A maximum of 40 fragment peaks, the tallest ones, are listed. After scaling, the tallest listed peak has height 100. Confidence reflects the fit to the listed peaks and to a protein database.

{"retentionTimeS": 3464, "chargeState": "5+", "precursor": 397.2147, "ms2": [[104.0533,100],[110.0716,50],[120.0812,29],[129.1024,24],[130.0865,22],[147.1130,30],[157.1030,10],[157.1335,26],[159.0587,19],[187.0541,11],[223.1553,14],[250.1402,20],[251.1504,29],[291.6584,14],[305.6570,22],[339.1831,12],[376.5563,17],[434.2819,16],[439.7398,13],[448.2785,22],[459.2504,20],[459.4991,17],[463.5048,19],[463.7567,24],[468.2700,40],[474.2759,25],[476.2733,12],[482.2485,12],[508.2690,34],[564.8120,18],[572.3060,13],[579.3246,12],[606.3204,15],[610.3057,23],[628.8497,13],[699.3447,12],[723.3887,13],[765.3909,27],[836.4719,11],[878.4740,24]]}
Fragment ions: y1 = 147.1130 | y6 = 765.3909 | y7 = 878.4740 | y7^2 = 439.7398 | y8^2 = 508.2690 | y8^3 = 339.1831 | y9^2 = 564.8120 | y1-H2O = 129.1024 | y1-NH3 = 130.0865 | int. LH-CO = 223.1553 | int. LH = 251.1504 | int. PRNN = 482.2485 | int. PRNNQ = 610.3057 | int. PRNNQL = 723.3887 | immonium M = 104.0533 | immonium H = 110.0716 | immonium F = 120.0812
Assignment: MPRNNQLLHLAFREDK - strong, 90%
Modified residues: none
Calculated mass: 1981.0316 Da
Error: +2.8 ppm
Intensity explained: 54%
Bonds covered: 5 of 15
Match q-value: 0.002
Species: Mus musculus
Measured neutral mass: 1981.037 Da
Residues the ladder does not order: M1-L7, A11-D15

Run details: This one is from Mus musculus. Sample details: strain: C57BL/10J; extract: SDS lysate, MED FASP LysC and trypsin digest. Proteins were proteolysed with trypsin. Run on Q Exactive HF, fragmented with HCD.